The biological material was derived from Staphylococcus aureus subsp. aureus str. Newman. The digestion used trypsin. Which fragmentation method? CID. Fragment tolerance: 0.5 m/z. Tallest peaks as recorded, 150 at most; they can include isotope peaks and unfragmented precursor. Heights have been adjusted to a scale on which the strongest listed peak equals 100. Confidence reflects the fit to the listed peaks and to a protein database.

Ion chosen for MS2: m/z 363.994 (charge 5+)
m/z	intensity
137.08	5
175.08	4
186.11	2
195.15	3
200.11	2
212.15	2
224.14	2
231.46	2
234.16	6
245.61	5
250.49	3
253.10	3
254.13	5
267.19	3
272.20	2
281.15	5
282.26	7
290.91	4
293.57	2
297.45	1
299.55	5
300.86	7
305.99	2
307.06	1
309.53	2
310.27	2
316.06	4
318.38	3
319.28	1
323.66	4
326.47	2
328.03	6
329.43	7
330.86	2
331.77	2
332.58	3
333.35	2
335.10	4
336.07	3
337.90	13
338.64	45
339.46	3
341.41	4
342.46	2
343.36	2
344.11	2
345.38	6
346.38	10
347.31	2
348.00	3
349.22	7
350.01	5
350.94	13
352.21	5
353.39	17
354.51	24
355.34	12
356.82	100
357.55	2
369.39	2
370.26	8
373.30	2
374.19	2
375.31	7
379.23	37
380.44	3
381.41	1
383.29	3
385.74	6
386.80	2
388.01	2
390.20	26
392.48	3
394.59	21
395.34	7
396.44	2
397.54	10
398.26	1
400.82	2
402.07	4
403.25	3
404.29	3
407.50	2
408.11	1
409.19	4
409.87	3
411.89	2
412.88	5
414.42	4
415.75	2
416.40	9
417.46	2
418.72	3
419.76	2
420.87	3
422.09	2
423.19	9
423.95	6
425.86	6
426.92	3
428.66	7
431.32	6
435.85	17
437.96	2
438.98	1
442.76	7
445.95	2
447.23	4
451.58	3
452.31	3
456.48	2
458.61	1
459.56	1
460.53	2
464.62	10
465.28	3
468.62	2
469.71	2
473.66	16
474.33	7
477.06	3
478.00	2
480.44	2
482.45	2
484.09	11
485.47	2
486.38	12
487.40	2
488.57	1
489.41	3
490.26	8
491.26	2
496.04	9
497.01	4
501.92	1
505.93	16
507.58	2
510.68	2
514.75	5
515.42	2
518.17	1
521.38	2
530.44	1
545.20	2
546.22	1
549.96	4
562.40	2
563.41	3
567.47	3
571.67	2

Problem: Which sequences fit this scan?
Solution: SK[Label:13C(6)15N(2)]EHANIGTIGHVDHGK[Label:13C(6)15N(2)]
ID confidence: 99%

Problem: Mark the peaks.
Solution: 338.64 b6 2+ | 350.94 y6 2+ | 353.39 b3 | 379.23 y7 2+ | 435.85 y8 2+ | 486.38 y9 2+ | 490.26 b4 or b14 3+

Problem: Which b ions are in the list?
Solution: b3 and b6.